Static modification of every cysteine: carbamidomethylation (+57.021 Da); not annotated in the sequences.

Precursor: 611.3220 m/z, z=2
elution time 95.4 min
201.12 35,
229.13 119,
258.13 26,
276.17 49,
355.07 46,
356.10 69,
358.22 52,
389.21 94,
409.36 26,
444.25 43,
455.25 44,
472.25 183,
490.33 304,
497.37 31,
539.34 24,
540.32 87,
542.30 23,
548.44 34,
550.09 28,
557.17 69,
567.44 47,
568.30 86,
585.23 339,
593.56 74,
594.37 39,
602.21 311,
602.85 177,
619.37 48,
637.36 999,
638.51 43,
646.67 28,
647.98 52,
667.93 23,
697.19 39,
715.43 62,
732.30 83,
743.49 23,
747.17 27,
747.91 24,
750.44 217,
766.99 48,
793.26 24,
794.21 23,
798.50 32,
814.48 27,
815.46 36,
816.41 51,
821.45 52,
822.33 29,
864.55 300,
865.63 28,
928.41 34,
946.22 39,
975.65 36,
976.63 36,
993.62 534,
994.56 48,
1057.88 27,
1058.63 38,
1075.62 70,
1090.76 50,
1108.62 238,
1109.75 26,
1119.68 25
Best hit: IDENIFTLEK, 99%
Modifications: none; Elemental formula: C55H88N12O19; Mass error: +0.5 ppm; Explained intensity: 76%; Species: Bacillus subtilis; Precursor neutral mass: 1220.629 Da; Residues the ladder does not order: none
Peak identities: y2 276.17 | y3 389.21 | y4 490.33 | y5 637.36 | y6 750.44 | y7 864.55 | y8 993.62 | y8 2+ 497.37 | y9 1108.62 | b2 229.13 | b3 358.22 | b4 472.25 | b5 585.23 | b6 732.30 | b9 1075.62 | y2-H2O 258.13 | y5-H2O 619.37 | y8-H2O 975.65 | b4-NH3 455.25 | b5-NH3 568.30 | b6-NH3 715.43 | b7-H2O 815.46 | b7-NH3 816.41 | b9-NH3 1058.63 | a2 201.12 | a4 444.25 | precursor-H2O 2+ 602.21 | y5 13C 638.51 | y7 13C 865.63 | y8 13C 994.56 | y9 13C 1109.75

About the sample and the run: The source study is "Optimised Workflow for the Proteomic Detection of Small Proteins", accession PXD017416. Sample organism: Bacillus subtilis subsp. subtilis str. 168. Experimental condition: strain: 168 trp+; material: cells; extract: trypsin digest; method: LTQ Orbitrap Elite, CID. Proteins were proteolysed with trypsin. Fragmentation = CID. Fragment tolerance: 0.5 m/z.